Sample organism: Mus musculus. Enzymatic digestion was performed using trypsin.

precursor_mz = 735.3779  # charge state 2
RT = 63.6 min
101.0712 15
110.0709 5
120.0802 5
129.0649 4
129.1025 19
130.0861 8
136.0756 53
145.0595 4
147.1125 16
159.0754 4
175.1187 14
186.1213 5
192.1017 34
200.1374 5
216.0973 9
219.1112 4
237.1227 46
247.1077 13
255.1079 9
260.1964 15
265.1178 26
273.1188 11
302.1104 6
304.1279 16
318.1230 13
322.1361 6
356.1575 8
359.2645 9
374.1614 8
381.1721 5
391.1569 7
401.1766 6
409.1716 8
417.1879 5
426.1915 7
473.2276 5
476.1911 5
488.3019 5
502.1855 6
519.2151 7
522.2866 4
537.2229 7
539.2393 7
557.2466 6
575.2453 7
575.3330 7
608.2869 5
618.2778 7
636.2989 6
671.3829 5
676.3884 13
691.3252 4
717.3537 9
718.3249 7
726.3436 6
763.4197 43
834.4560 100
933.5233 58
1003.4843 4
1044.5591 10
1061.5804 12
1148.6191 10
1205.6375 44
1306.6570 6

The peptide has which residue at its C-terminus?
K (lysine).

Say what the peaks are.
101.0712 (Q immonium), 129.1025 (y_1-H2O), 130.0861 (y_1-NH3), 136.0756 (Y immonium), 145.0595 (int. GS), 147.1125 (y_1), 159.0754 (int. TG), 216.0973 (int. SQ), 237.1227 (a_2), 247.1077 (b_2-H2O), 255.1079 (int. GSQ-H2O), 260.1964 (y_2), 265.1178 (b_2), 273.1188 (int. GSQ), 304.1279 (b_3-H2O), 322.1361 (b_3), 359.2645 (y_3), 391.1569 (b_4-H2O), 409.1716 (b_4), 488.3019 (y_4), 519.2151 (b_5-H2O), 522.2866 (y_10-H2O 2+), 537.2229 (b_5), 575.3330 (y_5), 636.2989 (b_6), 676.3884 (y_6), 763.4197 (y_7), 834.4560 (y_8), 933.5233 (y_9), 1044.5591 (y_10-NH3), 1061.5804 (y_10), 1148.6191 (y_11), 1205.6375 (y_12)

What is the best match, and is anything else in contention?
YTGSQVASTSEVLK (confidence 0.99)